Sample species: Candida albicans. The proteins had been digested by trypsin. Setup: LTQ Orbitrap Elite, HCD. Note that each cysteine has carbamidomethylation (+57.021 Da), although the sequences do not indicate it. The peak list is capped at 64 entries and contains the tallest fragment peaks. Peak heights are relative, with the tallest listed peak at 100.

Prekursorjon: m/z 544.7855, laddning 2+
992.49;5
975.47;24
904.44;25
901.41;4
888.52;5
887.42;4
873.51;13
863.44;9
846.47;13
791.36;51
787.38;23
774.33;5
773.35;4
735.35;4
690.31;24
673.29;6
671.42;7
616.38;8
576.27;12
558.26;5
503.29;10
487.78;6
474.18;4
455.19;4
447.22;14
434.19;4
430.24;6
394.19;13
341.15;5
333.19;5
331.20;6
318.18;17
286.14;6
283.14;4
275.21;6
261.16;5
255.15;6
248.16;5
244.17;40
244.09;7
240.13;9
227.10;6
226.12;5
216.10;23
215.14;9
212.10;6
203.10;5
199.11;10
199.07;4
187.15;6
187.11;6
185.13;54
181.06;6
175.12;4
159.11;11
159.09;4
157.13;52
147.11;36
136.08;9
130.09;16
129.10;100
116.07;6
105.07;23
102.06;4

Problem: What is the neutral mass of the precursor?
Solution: Applying (m/z − 1.00728) × 2 yields 1087.556 Da.

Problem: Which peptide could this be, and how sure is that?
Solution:
1. IAITNEEGNK | high

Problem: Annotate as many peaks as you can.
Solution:
- 147.11: y1
- 261.16: y2
- 318.18: y3
- 447.22: y4
- 576.27: y5
- 690.31: y6
- 791.36: y7
- 904.44: y8
- 975.47: y9
- 185.13: b2
- 129.10: y1-H2O
- 130.09: y1-NH3
- 558.26: y5-H2O
- 673.29: y6-NH3
- 773.35: y7-H2O
- 774.33: y7-NH3
- 887.42: y8-NH3
- 157.13: a2
- 187.15: IT-CO internal
- 215.14: IT internal
- 216.10: TN internal
- 244.09: NE internal
- 474.18: TNEE internal
- 102.06: imm E